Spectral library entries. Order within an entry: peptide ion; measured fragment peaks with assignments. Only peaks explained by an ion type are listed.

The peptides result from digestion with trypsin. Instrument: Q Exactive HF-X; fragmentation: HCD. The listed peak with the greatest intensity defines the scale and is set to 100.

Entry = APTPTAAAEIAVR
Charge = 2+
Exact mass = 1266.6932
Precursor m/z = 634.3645
M/Z	RelativeIntensity	label
141.104	34	a2
169.100	56	b2
171.115	20	AV internal
175.121	13	y1
181.100	8	PT-H2O internal
199.111	29	PT internal
201.090	9	AE internal
242.153	33	a3
252.138	15	b3-H2O
270.149	44	b3
341.187	7	PTAA internal
345.229	6	y3
458.314	10	y4
490.786	5	y10-H2O^2
499.792	78	y10^2
541.313	38	y11-H2O^2
550.318	13	y11^2
587.361	10	y5
598.842	5	y12^2
625.356	6	p-H2O^2
658.397	25	y6
729.436	34	y7
800.474	34	y8
901.524	22	y9
998.577	100	y10
1099.626	30	y11
Posterior probability: 99%

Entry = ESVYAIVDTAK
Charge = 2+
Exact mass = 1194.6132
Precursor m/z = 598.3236
M/Z	RelativeIntensity	label
102.057	8	a1
129.104	14	y1-H2O
130.088	6	y1-NH3
136.078	100	Y immonium
147.115	13	y1
159.115	7	SV-CO internal
173.095	6	TA internal
185.131	5	AI internal
187.110	4	SV internal
189.090	19	a2
199.074	37	b2-H2O
201.126	6	y2-NH3
207.116	10	YA-CO internal
217.085	29	b2
218.153	8	y2
235.112	12	YA internal
235.148	12	VY-CO internal
263.143	6	VY internal
298.144	35	b3-H2O
316.155	11	b3
319.202	18	y3
348.198	5	YAI internal
434.230	23	y4
461.210	21	b4-H2O
532.247	12	b5-H2O
533.303	42	y5
646.386	53	y6
717.425	73	y7
880.490	62	y8
979.558	11	y9
Posterior probability: 99%

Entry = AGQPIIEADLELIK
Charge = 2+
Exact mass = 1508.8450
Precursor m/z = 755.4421
M/Z	RelativeIntensity	label
101.073	100	a2
129.068	38	b2
129.104	12	y1-H2O
130.088	10	y1-NH3
147.115	24	y1
183.152	73	PI-CO internal
186.090	19	GQ internal
211.147	60	PI internal
229.134	15	a3
257.128	46	b3
260.201	15	y2
324.233	18	PII internal
339.209	5	QPI internal
354.181	10	b4
373.287	11	y3
450.242	5	b5-NH3
453.280	10	PIIE internal
467.269	11	b5
502.332	8	y4
580.354	6	b6
615.415	14	y5
627.380	60	y11^2
639.344	7	PIIEAD internal
682.408	12	y12-H2O^2
730.443	9	y6
801.483	28	y7
930.528	56	y8
1043.613	71	y9
1156.699	15	y10
1253.753	72	y11
Posterior probability: 99%

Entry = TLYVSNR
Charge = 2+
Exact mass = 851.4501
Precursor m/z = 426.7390
M/Z	RelativeIntensity	label
136.078	100	Y immonium
175.122	1	y1
187.147	20	a2
215.142	13	b2
376.199	3	y3
475.269	4	y4
638.335	15	y5
Posterior probability: 95%

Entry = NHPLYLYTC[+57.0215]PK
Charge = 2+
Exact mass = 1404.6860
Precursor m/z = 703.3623
M/Z	RelativeIntensity	label
110.073	8	H immonium
129.104	8	y1-H2O
136.078	5	Y immonium
147.115	10	y1
183.152	4	PL-CO internal
211.147	5	PL internal
224.118	14	a2
226.159	3	y2-H2O
235.086	58	b2-NH3
244.169	13	y2
252.113	100	b2
349.166	3	b3
374.211	4	PLY internal
404.199	7	y3
487.301	3	PLYL internal
505.251	8	y4
577.807	6	y9^2
637.335	4	y10-H2O^2
646.339	4	y10^2
668.315	8	y5
694.850	8	p-NH3^2
781.401	7	y6
944.467	9	y7
1057.550	6	y8
1154.608	67	y9
Posterior probability: 99%

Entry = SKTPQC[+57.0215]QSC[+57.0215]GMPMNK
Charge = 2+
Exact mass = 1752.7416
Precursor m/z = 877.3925
M/Z	RelativeIntensity	label
129.104	41	y1-H2O
147.115	8	y1
198.126	13	b2-H2O
216.138	54	b2
261.159	28	y2
299.175	12	b3-H2O
317.187	39	b3
472.231	10	y4-NH3
489.256	100	y4
677.325	9	y6
719.301	80	y12^2
769.822	31	y13^2
868.383	21	p-H2O^2
868.879	25	p-NH3^2
1212.480	17	y10
1265.530	40	b11
1437.599	42	y12
Posterior probability: 99%